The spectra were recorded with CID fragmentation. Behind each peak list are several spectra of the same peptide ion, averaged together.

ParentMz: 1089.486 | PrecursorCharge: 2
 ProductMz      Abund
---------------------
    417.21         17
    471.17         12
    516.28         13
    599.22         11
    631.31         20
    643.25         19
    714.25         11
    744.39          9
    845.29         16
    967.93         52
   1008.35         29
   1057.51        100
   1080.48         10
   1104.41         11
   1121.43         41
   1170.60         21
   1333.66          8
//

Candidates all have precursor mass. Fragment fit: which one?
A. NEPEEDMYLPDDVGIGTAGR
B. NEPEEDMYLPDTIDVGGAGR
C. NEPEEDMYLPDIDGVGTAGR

It is B, NEPEEDMYLPDTIDVGGAGR.

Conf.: almost certain, 99%
Marked peaks: 1057.51 y11, 967.93 y18++, 1121.43 b9, 1008.35 b8, 1170.60 y12, 631.31 y7, 417.21 y5, 845.29 b7, 516.28 y6, 471.17 int(PEED), 714.25 b6, 599.22 b5, 1104.41 b9-NH3, 1080.48 prec-H2O++, 744.39 y8, 1333.66 y13